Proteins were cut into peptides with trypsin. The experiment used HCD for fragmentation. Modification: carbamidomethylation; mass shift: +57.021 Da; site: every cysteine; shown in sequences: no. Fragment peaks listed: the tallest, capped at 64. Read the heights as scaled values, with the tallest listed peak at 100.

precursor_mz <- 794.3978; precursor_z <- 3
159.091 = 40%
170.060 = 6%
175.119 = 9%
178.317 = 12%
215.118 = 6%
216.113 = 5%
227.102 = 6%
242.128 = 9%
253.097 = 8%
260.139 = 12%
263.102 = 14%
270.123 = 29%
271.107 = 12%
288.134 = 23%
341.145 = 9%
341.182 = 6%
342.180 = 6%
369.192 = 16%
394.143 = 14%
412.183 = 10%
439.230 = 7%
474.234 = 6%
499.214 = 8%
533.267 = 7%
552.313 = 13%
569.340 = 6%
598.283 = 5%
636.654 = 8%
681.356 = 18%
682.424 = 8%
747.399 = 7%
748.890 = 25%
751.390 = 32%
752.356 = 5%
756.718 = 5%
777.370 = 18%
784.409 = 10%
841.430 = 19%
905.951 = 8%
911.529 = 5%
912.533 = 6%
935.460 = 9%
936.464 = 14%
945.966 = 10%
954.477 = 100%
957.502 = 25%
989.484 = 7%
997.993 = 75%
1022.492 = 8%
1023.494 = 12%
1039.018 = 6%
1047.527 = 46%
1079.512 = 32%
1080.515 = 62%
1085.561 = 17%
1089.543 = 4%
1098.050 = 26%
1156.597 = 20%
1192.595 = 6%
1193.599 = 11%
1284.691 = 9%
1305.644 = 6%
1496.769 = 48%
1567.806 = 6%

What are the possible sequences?
1. WTVSPENAPDKAQYLELTYR: 0.99

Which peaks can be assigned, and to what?
m/z 159.091: imm. W
m/z 175.119: y1
m/z 227.102: int(PE)
m/z 260.139: a2
m/z 270.123: b2-H2O
m/z 288.134: b2
m/z 341.145: int(PEN)
m/z 341.182: y5^2
m/z 369.192: b3-H2O
m/z 412.183: int(PENA)
m/z 439.230: y3
m/z 474.234: b4
m/z 552.313: y4
m/z 681.356: y5
m/z 748.890: y12^2
m/z 784.409: y13^2
m/z 841.430: y14^2
m/z 905.951: y15^2
m/z 945.966: y16-NH3^2
m/z 954.477: y16^2
m/z 957.502: y7
m/z 989.484: y17-NH3^2
m/z 997.993: y17^2
m/z 1039.018: y18-NH3^2
m/z 1047.527: y18^2
m/z 1085.561: y8
m/z 1089.543: y19-NH3^2
m/z 1098.050: y19^2
m/z 1156.597: y9
m/z 1284.691: y10
m/z 1496.769: y12
m/z 1567.806: y13

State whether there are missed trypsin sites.
1 altogether: after K11.

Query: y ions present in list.
y1, y3, y4, y5, y7, y8, y9, y10, y12, y13, y14, y15, y16, y17, y18 and y19.

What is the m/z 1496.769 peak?
mz=1496.769; ion=y12; description=the last 12 residues (PDKAQYLELTYR), charge 1+

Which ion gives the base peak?
m/z 954.477 corresponds to y16^2, i.e. the last 16 residues (PENAPDKAQYLELTYR), charge 2+.